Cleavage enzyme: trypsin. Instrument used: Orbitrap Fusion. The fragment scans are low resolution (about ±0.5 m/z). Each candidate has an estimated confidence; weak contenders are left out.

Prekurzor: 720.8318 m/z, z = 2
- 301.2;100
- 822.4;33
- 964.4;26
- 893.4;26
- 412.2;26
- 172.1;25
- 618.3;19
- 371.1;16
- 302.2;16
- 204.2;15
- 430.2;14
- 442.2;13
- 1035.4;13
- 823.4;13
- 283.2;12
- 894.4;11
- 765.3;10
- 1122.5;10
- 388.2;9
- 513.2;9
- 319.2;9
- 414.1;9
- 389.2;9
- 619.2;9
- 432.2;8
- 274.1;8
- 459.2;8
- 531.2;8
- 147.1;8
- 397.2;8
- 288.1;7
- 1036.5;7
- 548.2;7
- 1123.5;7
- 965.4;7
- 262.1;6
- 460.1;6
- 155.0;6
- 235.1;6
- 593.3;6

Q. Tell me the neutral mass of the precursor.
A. 1439.649 Da, where the mass equals 2 times (m/z − 1.00728).

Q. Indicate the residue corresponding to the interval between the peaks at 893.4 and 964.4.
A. The match is alanine (A): gap 71.0, residue mass 71.0.

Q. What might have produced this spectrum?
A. {"GNFSAAAGFGMEPGK": 0.99}

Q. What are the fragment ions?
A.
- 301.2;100 y3
- 822.4;33 y8
- 964.4;26 y10
- 893.4;26 y9
- 412.2;26 y4-H2O
- 172.1;25 b2
- 618.3;19 y6
- 371.1;16 unassigned
- 302.2;16 unassigned
- 204.2;15 y2
- 430.2;14 y4
- 442.2;13 unassigned
- 1035.4;13 y11
- 823.4;13 b9
- 283.2;12 y3-H2O
- 894.4;11 y9 iso1
- 765.3;10 y7
- 1122.5;10 y12
- 388.2;9 b4-H2O
- 513.2;9 unassigned
- 319.2;9 b3
- 414.1;9 unassigned
- 389.2;9 unassigned
- 619.2;9 unassigned
- 432.2;8 unassigned
- 274.1;8 unassigned
- 459.2;8 b5-H2O
- 531.2;8 b6-NH3
- 147.1;8 y1
- 397.2;8 unassigned
- 288.1;7 unassigned
- 1036.5;7 y11 iso1
- 548.2;7 b6
- 1123.5;7 unassigned
- 965.4;7 y10 iso1
- 262.1;6 unassigned
- 460.1;6 unassigned
- 155.0;6 b2-NH3
- 235.1;6 unassigned
- 593.3;6 unassigned

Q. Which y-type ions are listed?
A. y1, y2, y3, y4, y6, y7, y8, y9, y10, y11 and y12.

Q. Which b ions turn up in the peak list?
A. b2, b3, b6 and b9.

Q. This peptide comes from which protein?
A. Transketolase-like (Tery_0721, Q118C1), residues 376 to 390.